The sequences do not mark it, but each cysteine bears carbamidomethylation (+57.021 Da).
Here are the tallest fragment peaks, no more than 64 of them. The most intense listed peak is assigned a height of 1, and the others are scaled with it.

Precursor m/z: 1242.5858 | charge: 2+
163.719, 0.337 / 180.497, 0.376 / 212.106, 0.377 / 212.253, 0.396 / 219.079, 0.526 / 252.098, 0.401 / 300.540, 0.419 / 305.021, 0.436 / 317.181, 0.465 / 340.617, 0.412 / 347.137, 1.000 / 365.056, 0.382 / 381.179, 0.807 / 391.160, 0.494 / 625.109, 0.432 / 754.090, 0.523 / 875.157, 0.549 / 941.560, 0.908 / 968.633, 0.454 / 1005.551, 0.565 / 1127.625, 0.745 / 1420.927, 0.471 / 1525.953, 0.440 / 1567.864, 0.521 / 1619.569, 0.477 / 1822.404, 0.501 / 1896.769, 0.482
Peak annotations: 219.08 -> b2, 317.18 -> y3-CH4SO, 347.14 -> b3, 381.18 -> y3, 391.16 -> QFD internal, 1005.55 -> y9, 1127.63 -> y11-CH4SO
Matches: {"M(+15.99)AQFDMNPQTIADGILELVSM(+15.99)K": "weak, 60%"}
Measured neutral mass: 2483.157 Da

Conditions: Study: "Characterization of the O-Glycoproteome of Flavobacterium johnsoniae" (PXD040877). Source organism: Flavobacterium johnsoniae UW101. Sample details: strain: UW101; material: soluble fraction; extract: SDS-PAGE gel bands, trypsin digest. Protease: trypsin. Mass spectrometer used: Orbitrap Fusion Lumos.